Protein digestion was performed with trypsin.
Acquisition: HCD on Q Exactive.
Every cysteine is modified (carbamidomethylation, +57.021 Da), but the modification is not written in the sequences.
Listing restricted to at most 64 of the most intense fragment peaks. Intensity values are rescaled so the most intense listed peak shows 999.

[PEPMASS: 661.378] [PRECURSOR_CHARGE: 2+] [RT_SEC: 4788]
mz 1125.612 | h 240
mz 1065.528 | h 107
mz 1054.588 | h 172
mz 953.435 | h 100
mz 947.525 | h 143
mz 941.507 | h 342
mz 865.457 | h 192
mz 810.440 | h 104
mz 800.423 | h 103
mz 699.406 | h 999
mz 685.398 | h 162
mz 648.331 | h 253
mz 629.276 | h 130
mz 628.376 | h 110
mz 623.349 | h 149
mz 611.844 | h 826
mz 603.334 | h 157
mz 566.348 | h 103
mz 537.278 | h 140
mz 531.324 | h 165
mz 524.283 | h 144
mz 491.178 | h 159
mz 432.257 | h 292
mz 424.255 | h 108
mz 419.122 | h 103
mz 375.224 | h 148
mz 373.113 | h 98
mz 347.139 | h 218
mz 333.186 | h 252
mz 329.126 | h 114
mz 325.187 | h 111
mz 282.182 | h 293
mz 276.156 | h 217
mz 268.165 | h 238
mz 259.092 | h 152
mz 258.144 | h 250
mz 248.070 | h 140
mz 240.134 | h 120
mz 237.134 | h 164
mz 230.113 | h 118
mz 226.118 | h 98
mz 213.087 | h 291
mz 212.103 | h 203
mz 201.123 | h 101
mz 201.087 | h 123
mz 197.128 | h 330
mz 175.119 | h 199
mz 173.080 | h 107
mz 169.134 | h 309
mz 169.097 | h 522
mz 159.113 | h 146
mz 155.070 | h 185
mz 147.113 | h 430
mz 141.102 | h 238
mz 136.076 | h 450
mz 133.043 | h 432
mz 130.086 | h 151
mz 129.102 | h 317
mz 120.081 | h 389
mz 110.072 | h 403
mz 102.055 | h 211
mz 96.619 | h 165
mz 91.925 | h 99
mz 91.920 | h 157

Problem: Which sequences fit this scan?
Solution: {"VPALNQPGGIVEK": 0.99}

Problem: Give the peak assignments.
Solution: y7 = 699.406; y12++ = 611.844; y1 = 147.113; y9 = 941.507; b2 = 197.128; y1-H2O = 129.102; a2 = 169.134; internal PAL = 282.182; y2-H2O = 258.144; y11 = 1125.612; b3 = 268.165; y2 = 276.156; E immonium = 102.055; internal PGG = 212.103; y10 = 1054.588; y12-NH3++ = 603.334; y1-NH3 = 130.086; b6 = 623.349; y3 = 375.224; internal PALNQ = 524.283; b10 = 947.525; internal PGGI = 325.187; internal PGGIV = 424.255; y8-NH3 = 810.440

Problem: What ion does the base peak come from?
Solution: The peak at m/z 699.406 is y7: the last 7 residues (PGGIVEK), charge 1+.

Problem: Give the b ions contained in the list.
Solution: b2, b3, b6 and b10.

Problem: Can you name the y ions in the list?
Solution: y1, y2, y3, y7, y9, y10, y11 and y12.